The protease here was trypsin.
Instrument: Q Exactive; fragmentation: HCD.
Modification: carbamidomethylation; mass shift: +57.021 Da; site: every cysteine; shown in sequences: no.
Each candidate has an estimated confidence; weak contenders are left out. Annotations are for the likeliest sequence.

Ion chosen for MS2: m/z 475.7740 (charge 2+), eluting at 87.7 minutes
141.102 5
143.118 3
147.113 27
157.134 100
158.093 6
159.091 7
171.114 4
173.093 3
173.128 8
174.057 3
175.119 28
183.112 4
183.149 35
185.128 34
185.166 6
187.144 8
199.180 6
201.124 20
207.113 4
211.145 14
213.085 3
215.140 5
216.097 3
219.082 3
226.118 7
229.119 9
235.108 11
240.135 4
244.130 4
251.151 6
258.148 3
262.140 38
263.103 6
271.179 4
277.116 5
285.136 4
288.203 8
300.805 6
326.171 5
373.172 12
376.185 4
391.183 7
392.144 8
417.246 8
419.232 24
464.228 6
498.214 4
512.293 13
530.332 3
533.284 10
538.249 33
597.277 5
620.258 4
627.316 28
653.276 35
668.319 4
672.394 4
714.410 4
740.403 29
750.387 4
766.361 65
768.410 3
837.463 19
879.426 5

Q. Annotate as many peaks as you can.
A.
  183.149 a2
  740.403 y6
  175.119 y1
  627.316 y5
  419.232 y7^2
  837.463 y7
  211.145 b2
  512.293 y4
  288.203 y2
  158.093 y1-NH3
  326.171 int PLD
  271.179 y2-NH3

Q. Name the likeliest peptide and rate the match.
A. IPLDSHLR 0.99